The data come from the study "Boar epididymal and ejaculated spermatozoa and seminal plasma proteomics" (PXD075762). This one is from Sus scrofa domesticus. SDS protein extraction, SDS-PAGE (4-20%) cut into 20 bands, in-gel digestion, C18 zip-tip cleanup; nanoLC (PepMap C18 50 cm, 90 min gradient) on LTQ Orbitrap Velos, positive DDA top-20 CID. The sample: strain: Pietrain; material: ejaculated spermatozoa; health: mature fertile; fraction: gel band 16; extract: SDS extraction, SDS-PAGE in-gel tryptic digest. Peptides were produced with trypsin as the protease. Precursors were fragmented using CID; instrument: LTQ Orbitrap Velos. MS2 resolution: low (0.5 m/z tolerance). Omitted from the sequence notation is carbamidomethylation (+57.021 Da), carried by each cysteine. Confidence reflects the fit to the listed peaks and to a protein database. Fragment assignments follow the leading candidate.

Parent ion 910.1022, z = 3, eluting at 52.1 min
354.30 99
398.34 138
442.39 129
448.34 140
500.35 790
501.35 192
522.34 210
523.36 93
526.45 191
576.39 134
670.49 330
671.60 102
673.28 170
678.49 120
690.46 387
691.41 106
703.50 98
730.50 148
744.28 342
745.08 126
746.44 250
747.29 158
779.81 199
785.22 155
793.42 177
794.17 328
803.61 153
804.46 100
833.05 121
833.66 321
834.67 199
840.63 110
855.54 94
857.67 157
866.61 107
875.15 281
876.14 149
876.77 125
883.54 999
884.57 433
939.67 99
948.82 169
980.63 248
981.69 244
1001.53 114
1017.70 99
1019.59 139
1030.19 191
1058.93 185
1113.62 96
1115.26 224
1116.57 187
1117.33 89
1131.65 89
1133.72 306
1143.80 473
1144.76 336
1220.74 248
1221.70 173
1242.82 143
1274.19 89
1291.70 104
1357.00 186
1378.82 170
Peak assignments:
  883.54 b7
  500.35 y5
  1143.80 y10
  884.57 b7 iso1
  744.28 b13²⁺
  1144.76 y10 iso1
  670.49 y7
  833.66 y8
  875.15 b15²⁺ or y16²⁺
  746.44 b6
  980.63 y9
  1115.26 b19²⁺
  522.34 b4
  834.67 y8 iso1
  501.35 y5 iso1
  526.45 b9²⁺
  1030.19 b17²⁺
  1058.93 b18²⁺
  793.42 b14²⁺
  948.82 b16²⁺
  1242.82 y11
  442.39 b7²⁺
  1291.70 b23²⁺
  671.60 y7 iso1
  939.67 b16-H2O²⁺
  523.36 b4 iso1
Possible identities:
* YSRDSHHPASSFNVYFYGIPQGAK: high
Modifications: none
Monoisotopic mass: 2727.2830 Da
Precursor error: +0.6 ppm
Share of listed intensity explained: 55%
Cleavages seen: 12 of 23
Observed mass: 2727.285 Da
Order taken from the database: Y1-D4, S5-H6, P8-A9, S10-N13, P20-A23